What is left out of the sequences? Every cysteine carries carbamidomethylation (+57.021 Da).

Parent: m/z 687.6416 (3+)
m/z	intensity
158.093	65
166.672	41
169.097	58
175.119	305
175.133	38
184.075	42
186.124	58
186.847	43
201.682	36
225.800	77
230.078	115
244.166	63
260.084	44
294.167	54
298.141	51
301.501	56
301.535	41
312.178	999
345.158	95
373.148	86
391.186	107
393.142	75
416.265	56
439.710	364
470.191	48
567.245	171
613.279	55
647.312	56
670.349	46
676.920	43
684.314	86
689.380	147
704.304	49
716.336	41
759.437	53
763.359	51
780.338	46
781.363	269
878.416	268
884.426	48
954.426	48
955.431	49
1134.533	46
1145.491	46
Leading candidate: NDYGSKDFGGAAPPAGEN(+0.98)HR (0.90)
Calculated monoisotopic mass: 2059.8984 Da
Precursor mass error: +2.2 ppm
Matched intensity: 68%
Cleavages seen: 9 of 19
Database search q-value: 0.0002
Peaks accounted for: 158.093 y1-NH3, 169.097 int(AP), 175.119 y1, 230.078 b2, 294.167 y2-H2O, 312.178 y2, 391.186 y7(2+), 393.142 b3, 439.710 y8(2+), 470.191 int(PAGEN(+0.98)), 567.245 int(PPAGEN(+0.98)), 613.279 y5, 684.314 y6, 763.359 y7-H2O, 781.363 y7, 878.416 y8, 1134.533 y12

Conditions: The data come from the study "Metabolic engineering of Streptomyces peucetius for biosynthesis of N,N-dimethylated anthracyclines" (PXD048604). Material from Streptomyces peucetius subsp. caesius was analysed. Proteins were digested with trypsin. Fragmentation: HCD; instrument: Q Exactive HF.